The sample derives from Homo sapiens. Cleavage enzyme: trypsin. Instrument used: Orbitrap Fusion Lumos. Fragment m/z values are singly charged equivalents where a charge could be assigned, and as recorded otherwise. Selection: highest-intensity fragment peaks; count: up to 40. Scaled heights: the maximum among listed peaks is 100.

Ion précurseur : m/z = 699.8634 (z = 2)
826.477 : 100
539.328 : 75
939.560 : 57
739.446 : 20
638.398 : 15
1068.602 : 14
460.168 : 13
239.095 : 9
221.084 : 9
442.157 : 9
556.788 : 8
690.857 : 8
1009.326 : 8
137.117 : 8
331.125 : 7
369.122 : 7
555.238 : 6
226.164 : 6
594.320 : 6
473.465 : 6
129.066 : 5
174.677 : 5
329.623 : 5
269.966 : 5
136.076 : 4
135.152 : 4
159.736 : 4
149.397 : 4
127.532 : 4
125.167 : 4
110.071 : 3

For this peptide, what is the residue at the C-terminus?
It is lysine (K).

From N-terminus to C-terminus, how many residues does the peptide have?
Residue count: 14.

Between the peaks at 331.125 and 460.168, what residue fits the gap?
The peaks are 129.043 apart, matching glutamate (E) with residue mass 129.043.

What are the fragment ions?
539.328: y5, 638.398: y6, 739.446: y7, 826.477: y8, 939.560: y9, 1068.602: y10, 129.066: b2, 331.125: b4, 460.168: b5, 137.117: y1-18, 442.157: b5-18, 555.238: b6-18, 690.857: prec-18^2

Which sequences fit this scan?
GADSELSTVPSVTK(+8) - secure, 99%